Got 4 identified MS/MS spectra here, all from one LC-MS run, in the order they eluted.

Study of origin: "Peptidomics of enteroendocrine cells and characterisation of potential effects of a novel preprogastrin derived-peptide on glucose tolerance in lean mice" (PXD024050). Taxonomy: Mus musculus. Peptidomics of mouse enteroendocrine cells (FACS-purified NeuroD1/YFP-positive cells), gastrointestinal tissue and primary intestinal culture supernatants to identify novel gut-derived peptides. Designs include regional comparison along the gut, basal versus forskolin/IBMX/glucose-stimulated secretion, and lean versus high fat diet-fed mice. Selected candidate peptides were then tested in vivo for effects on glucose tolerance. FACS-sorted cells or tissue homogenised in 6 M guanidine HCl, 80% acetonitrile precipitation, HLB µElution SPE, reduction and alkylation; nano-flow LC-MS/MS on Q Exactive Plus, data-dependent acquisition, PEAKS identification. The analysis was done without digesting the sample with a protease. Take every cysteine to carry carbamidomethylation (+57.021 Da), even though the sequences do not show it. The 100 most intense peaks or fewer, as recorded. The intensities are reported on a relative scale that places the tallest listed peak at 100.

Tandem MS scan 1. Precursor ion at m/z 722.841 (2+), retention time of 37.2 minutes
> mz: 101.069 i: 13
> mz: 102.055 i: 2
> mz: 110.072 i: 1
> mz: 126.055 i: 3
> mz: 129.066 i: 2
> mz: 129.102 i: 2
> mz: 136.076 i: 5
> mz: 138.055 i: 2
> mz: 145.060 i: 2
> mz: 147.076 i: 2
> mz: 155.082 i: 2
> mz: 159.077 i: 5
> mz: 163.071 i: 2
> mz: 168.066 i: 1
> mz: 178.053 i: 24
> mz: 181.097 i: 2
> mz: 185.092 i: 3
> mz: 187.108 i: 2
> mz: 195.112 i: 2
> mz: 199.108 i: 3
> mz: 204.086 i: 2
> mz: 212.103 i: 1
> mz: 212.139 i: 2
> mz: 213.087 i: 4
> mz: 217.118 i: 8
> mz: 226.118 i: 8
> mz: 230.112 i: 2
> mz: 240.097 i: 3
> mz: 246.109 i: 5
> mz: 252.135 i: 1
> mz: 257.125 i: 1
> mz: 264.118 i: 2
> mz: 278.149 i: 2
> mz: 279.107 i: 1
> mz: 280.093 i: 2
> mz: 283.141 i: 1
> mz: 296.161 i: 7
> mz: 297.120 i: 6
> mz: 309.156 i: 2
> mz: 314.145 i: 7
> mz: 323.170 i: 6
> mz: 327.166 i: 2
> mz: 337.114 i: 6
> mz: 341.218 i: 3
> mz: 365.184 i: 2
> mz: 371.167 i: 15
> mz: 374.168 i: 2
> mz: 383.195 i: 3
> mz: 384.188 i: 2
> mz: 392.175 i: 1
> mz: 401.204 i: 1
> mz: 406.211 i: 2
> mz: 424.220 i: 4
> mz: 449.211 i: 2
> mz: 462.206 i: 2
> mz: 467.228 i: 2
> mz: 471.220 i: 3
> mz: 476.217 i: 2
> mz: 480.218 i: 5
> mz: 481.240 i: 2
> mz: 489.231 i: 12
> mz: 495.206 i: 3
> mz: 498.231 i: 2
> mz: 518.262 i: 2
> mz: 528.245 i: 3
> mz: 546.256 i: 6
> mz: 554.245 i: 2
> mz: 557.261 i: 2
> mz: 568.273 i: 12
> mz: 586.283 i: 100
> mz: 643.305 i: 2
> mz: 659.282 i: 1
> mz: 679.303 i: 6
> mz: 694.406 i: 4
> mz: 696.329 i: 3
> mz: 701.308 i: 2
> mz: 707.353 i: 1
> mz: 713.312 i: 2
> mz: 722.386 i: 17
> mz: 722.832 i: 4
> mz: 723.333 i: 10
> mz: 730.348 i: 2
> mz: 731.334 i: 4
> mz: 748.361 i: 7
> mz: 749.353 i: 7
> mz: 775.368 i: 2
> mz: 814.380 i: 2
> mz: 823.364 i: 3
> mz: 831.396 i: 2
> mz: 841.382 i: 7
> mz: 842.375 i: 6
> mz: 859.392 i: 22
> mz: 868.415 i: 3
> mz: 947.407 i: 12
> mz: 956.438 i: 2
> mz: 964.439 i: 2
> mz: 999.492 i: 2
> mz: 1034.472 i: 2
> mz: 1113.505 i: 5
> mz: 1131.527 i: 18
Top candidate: GQQPPTSYPPQTGS (confidence 99%)
Fragment ions: 101.07 [imm(Q)] | 136.08 [imm(Y)] | 145.06 [y2-H2O+] | 159.08 [internal TG] | 163.07 [y2+] | 181.10 [internal PT-H2O] | 195.11 [internal PP] | 199.11 [internal PT] | 212.10 [internal QT-H2O] | 226.12 [internal QP] | 230.11 [internal QT] | 246.11 [y3-H2O+] | 257.13 [internal QQ] | 264.12 [y3+] | 278.15 [internal PPT-H2O] | 296.16 [internal PPT] | 297.12 [b3-NH3+] | 309.16 [internal PQT-H2O] | 314.15 [b3+] | 323.17 [internal QPP] | 327.17 [internal PQT] | 374.17 [y4-H2O+] | 383.20 [internal PPTS] | 384.19 [internal PQTG] | 392.18 [y4+] | 424.22 [internal QPPT] | 471.22 [y5-H2O+] | 481.24 [internal PPQTG] | 489.23 [y5+] | 546.26 [internal PPTSY] | 568.27 [y6-H2O+] | 586.28 [y6+] | 643.31 [internal PPTSYP] | 679.30 [b7-NH3+] | 696.33 [b7+] | 722.83 [p++] | 731.33 [y7-H2O+] | 749.35 [y7+] | 831.40 [a8+] | 841.38 [b8-H2O+] | 842.38 [b8-NH3+] | 859.39 [b8+] | 956.44 [b9+] | 1034.47 [y10+] | 1113.51 [y11-H2O+] | 1131.53 [y11+]

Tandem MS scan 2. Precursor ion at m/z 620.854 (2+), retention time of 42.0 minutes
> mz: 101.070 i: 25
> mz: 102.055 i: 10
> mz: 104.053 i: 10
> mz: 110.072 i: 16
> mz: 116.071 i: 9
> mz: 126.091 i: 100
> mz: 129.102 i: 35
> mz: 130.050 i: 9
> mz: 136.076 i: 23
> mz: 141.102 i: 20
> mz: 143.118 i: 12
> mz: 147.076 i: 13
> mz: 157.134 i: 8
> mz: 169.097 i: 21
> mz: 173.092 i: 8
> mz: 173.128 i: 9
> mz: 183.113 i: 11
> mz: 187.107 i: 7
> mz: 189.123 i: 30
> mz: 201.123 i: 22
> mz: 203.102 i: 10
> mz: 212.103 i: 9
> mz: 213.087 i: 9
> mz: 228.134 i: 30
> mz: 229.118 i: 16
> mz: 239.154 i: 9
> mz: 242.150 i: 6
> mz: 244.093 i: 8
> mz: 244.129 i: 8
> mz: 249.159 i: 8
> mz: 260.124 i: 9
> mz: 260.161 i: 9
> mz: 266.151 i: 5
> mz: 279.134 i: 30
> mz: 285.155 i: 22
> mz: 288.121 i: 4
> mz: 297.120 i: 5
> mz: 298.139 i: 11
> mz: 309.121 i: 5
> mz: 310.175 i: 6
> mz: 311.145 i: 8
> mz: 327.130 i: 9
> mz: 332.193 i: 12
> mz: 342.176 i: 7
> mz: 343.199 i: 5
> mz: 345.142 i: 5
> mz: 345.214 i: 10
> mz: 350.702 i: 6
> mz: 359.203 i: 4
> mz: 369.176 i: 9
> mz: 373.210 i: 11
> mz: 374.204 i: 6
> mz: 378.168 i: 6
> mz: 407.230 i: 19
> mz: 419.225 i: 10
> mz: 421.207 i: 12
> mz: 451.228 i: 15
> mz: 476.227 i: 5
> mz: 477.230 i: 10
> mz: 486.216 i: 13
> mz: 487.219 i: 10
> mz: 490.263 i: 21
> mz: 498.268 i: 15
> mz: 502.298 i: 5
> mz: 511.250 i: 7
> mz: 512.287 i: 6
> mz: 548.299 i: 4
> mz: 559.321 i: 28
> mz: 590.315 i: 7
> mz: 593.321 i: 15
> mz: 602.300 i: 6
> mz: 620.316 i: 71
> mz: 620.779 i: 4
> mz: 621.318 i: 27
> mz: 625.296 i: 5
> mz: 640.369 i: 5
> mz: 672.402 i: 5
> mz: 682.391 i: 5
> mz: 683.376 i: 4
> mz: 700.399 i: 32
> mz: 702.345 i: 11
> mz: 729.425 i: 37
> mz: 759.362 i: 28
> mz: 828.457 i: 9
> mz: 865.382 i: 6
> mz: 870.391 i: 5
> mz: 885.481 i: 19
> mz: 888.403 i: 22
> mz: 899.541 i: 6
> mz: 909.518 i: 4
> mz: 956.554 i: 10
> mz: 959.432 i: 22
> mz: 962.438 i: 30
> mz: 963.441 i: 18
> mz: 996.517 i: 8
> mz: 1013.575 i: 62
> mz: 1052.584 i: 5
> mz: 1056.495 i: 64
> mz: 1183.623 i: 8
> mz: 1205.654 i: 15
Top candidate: GAVNVAKGAVQGGL (confidence 90%)
Fragment ions: 101.07 [a2+] | 189.12 [y2+] | 228.13 [b3+] | 342.18 [b4+] | 374.20 [y4+] | 512.29 [b6+] | 640.37 [b7+] | 729.43 [y8+] | 899.54 [y10+] | 1013.58 [y11+] | 1052.58 [b12+]

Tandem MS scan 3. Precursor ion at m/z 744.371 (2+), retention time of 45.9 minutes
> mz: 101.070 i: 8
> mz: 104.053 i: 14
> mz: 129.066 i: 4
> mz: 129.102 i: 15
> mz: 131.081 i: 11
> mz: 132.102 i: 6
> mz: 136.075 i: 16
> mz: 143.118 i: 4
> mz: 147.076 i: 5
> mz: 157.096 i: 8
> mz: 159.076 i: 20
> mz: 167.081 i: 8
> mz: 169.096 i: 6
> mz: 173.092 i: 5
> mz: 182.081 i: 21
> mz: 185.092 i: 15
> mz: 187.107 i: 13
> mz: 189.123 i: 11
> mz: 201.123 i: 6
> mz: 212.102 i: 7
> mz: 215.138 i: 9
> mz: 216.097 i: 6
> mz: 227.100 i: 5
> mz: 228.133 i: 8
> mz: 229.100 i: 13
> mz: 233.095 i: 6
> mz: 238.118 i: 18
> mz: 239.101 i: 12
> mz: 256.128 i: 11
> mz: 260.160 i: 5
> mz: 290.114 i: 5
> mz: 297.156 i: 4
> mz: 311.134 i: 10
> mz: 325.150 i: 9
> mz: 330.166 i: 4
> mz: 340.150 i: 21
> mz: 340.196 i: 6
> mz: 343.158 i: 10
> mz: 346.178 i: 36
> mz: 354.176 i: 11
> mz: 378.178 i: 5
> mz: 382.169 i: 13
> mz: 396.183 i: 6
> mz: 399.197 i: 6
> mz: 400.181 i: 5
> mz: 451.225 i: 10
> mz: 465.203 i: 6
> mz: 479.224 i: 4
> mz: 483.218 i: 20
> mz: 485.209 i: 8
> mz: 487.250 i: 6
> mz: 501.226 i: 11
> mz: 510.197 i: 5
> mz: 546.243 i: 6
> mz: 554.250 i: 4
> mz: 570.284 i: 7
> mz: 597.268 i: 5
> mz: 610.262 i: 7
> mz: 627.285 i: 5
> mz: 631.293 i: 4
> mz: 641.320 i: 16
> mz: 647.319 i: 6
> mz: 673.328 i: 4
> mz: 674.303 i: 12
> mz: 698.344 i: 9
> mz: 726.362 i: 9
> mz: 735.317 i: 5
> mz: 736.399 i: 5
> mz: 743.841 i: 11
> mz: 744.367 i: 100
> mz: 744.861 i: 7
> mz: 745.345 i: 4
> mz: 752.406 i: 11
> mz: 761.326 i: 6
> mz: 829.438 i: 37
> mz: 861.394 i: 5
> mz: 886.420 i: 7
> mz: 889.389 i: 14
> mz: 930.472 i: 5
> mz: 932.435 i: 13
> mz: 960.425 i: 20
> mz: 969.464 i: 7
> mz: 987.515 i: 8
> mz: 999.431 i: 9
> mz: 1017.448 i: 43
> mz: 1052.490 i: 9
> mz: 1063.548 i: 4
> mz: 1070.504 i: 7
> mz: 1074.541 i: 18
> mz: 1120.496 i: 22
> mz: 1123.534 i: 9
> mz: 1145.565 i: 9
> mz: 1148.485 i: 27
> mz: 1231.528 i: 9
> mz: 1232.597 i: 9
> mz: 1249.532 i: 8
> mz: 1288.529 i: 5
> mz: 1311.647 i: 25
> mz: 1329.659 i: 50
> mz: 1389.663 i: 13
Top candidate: SAPSASGTPNKETAGL (confidence 99%)
Fragment ions: 131.08 [a2+] | 132.10 [y1+] | 159.08 [b2+] | 189.12 [y2+] | 216.10 [internal ASG] | 228.13 [a3+] | 238.12 [b3-H2O+] | 256.13 [b3+] | 260.16 [y3+] | 325.15 [b4-H2O+] | 340.20 [internal PNK] | 343.16 [b4+] | 396.18 [b5-H2O+] | 400.18 [internal PSASG] | 483.22 [b6-H2O+] | 501.23 [b6+] | 570.28 [internal PNKET] | 641.32 [internal PNKETA] | 744.37 [p++] | 829.44 [y8+] | 930.47 [y9+] | 987.52 [y10+] | 1074.54 [y11+] | 1145.57 [y12+] | 1232.60 [y13+] | 1311.65 [y14-H2O+] | 1329.66 [y14+]
Further peaks fit a co-eluting peptide: MGSNRGASQAGMTGY/2 at m/z 744.32, with 182.08 [y1+] | 239.10 [y2+] | 340.15 [y3+] | 546.24 [b5+] | 674.30 [b7+] | 889.39 [b9+] | 960.43 [b10+] | 1017.45 [b11+] | 1148.49 [b12+] | 1249.53 [b13+]

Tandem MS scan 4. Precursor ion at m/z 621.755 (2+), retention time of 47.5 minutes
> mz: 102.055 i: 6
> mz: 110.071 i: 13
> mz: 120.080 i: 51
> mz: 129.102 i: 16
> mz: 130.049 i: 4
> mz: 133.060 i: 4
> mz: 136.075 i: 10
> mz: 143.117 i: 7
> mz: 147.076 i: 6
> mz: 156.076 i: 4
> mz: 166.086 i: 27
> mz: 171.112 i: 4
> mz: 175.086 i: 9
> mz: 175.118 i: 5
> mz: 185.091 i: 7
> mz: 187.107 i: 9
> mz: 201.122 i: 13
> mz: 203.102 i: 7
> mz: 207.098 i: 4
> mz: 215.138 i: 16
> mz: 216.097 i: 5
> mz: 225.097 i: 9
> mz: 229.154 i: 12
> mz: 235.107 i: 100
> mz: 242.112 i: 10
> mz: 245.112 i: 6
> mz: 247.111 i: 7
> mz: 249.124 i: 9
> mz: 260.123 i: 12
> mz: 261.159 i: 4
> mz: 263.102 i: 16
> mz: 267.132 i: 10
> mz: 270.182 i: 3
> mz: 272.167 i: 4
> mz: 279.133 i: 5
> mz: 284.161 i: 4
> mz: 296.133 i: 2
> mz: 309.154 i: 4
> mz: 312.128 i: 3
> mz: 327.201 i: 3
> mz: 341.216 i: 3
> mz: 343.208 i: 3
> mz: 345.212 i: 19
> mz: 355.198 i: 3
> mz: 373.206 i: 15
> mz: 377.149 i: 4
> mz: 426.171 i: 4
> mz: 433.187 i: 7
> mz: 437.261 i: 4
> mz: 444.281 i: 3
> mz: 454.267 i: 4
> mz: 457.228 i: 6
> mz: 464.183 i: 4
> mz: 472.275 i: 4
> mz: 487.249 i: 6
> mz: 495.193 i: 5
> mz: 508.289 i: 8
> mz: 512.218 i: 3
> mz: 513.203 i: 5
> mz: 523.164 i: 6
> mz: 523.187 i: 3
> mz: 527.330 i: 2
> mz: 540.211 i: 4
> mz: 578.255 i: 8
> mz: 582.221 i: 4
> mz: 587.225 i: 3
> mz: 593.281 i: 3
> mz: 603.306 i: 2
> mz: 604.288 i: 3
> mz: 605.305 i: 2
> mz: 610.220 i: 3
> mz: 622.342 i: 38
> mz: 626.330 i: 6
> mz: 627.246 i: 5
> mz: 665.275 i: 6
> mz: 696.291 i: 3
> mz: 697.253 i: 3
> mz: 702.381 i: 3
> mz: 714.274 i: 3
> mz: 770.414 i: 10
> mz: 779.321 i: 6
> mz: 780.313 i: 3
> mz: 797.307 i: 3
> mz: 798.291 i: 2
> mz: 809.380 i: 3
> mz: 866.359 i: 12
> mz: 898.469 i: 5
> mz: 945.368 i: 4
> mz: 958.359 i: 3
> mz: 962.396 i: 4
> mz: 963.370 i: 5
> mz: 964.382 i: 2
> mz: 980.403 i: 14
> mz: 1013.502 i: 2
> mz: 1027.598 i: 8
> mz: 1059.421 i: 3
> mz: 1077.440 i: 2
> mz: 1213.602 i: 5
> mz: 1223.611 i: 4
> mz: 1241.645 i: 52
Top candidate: DFNSNSHSSTF (confidence 99%)
Fragment ions: 110.07 [imm(H)] | 120.08 [imm(F)] | 166.09 [y1+] | 235.11 [a2+] | 249.12 [y2-H2O+] | 263.10 [b2+] | 267.13 [y2+] | 312.13 [internal SHS] | 377.15 [b3+] | 426.17 [internal SNSH] | 464.18 [b4+] | 578.26 [y5+] | 779.32 [y7+] | 866.36 [y8+] | 958.36 [b9-H2O+] | 962.40 [y9-H2O+] | 963.37 [y9-NH3+] | 980.40 [y9+] | 1059.42 [b10-H2O+]